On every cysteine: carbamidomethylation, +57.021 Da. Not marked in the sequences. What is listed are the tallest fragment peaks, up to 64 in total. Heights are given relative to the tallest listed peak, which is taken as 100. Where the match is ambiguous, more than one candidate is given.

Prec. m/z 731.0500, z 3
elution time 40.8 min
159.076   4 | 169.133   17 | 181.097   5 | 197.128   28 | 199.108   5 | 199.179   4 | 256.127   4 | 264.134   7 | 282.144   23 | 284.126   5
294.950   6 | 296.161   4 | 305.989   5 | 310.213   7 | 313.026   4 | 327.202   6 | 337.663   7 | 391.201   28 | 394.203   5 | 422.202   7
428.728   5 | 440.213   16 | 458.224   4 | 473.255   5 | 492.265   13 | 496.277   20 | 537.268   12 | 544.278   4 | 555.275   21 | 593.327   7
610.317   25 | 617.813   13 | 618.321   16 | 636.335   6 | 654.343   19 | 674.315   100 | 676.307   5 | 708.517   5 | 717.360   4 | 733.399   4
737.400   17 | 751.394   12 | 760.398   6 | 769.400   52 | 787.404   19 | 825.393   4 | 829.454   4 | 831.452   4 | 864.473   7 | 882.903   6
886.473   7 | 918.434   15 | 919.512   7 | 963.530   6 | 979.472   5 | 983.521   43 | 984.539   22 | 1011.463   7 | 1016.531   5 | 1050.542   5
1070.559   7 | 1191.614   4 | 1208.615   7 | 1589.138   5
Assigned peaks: 159.076 b2 | 169.133 internal PV-28 | 181.097 internal PT-18 | 197.128 internal PV | 199.108 internal PT | 256.127 b3 | 284.126 internal PGE | 296.161 internal PPT | 310.213 internal PVI | 327.202 y3-64 | 337.663 y6(2+) | 391.201 y3 | 394.203 y7(2+) | 440.213 b5-18 | 458.224 b5 | 492.265 y9(2+) | 496.277 internal PTTPV | 537.268 b6-18 | 555.275 b6 | 593.327 internal PTTPVP | 610.317 y6-64 | 636.335 b7-18 | 654.343 b7 | 674.315 y6 | 733.399 b8-18 | 737.400 y15-64(2+) | 751.394 b8 | 760.398 y15-18(2+) | 769.400 y15(2+) | 787.404 y7 | 886.473 y8 | 983.521 y9 | 1050.542 b11 | 1070.559 y10 | 1208.615 b13
Rank 1: SAPTTPVPPTTASPVIPGEPM[+15.9949]K, probability 99%
Modifications: oxidation on M21 | Formula: C97H159N23O32S | Mass error: +1.8 ppm | Matched intensity: 72% | Taxon: Homo sapiens

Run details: The sample material stems from Homo sapiens. Fragmentation mode: HCD.